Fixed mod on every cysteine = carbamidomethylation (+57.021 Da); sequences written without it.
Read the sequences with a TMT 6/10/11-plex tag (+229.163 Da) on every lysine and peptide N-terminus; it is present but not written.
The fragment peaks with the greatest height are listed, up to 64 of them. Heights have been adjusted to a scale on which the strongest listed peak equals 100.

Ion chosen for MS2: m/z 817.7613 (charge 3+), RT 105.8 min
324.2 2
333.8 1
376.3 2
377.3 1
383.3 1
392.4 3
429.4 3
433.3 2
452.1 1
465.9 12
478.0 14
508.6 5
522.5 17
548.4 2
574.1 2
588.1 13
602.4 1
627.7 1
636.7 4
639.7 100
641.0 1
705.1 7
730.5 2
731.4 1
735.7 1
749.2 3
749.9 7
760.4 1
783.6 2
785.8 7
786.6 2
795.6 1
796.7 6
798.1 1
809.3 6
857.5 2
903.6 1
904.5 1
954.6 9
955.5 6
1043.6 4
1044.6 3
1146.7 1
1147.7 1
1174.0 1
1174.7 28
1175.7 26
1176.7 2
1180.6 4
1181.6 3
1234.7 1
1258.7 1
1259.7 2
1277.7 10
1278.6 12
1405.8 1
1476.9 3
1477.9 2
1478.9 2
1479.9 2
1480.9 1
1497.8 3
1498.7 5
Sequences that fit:
1. SEHTVFIMPPEPPPDDGK (99%)
PTMs: only the fixed ones
Molecular formula: C105[13C]8H173N23[15N]2O33S
Theoretical neutral mass: 2450.2557 Da
Backbone bonds with an ion: 7 of 17
Protein: DENN domain-containing protein 4C (DENND4C, Q5VZ89)
Location: 683-700
Neutral mass: 2450.262 Da
Residues whose order the peaks leave open: S1-V5, P10-E11, P13-K18
Fragment matches:
324.2 2 n/a
333.8 1 n/a
376.3 2 n/a
377.3 1 n/a
383.3 1 n/a
392.4 3 b5++
429.4 3 y6++
433.3 2 n/a
452.1 1 n/a
465.9 12 b6++
478.0 14 y7++
508.6 5 n/a
522.5 17 b7++
548.4 2 n/a
574.1 2 n/a
588.1 13 b8++
602.4 1 n/a
627.7 1 n/a
636.7 4 n/a
639.7 100 y10++
641.0 1 n/a
705.1 7 y11++
730.5 2 n/a
731.4 1 n/a
735.7 1 n/a
749.2 3 n/a
749.9 7 n/a
760.4 1 n/a
783.6 2 n/a
785.8 7 n/a
786.6 2 n/a
795.6 1 n/a
796.7 6 n/a
798.1 1 n/a
809.3 6 n/a
857.5 2 y6
903.6 1 n/a
904.5 1 n/a
954.6 9 y7
955.5 6 y7 isotope
1043.6 4 b7
1044.6 3 b7 isotope
1146.7 1 n/a
1147.7 1 n/a
1174.0 1 n/a
1174.7 28 b8
1175.7 26 b8 isotope
1176.7 2 n/a
1180.6 4 y9
1181.6 3 y9 isotope
1234.7 1 n/a
1258.7 1 n/a
1259.7 2 n/a
1277.7 10 y10
1278.6 12 n/a
1405.8 1 n/a
1476.9 3 n/a
1477.9 2 n/a
1478.9 2 n/a
1479.9 2 n/a
1480.9 1 n/a
1497.8 3 b11
1498.7 5 n/a

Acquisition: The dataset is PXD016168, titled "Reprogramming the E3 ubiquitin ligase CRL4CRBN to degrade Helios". In terms of species, the sample is from Homo sapiens. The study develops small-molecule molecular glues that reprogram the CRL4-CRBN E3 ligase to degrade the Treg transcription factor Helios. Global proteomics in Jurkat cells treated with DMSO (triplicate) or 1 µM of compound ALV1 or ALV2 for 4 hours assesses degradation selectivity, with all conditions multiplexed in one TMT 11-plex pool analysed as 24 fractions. Conditions of this sample: run type: fraction series; strain: Jurkat; material: cells; health: T-cell acute lymphoblastic leukemia cell line; time: 4 hours; tmt channels: vehicle (DMSO) x3, ALV1 1 µM, ALV2 1 µM; fraction: 9. Digest: trypsin. Recorded with CID fragmentation (instrument: Orbitrap Fusion Lumos). Fragment tolerance: 0.5 m/z.